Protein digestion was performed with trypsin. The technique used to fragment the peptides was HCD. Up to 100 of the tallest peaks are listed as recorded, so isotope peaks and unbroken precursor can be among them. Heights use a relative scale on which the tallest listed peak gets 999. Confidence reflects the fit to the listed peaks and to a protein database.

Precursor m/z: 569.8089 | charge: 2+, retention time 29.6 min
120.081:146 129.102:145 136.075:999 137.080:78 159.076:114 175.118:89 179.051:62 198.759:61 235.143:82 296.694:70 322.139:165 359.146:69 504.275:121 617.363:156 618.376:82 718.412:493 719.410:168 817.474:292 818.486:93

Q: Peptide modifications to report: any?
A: No modification to report.

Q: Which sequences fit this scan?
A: TGYVTIEISR [secure, 99%]

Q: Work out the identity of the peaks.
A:
- imm Y, 136.075
- imm Y iso1, 137.080
- b2, 159.076
- y1, 175.118
- b3, 322.139
- y4, 504.275
- y5, 617.363
- y6, 718.412
- y6 iso1, 719.410
- y7, 817.474

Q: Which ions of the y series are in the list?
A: y1, y4, y5, y6 and y7.

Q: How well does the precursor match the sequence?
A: Calc. m/z 569.8088, error +0.2 ppm.

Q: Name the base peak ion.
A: The peak at m/z 136.075 is assigned to imm Y, which represents the immonium ion of tyrosine.

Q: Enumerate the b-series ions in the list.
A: b2 and b3.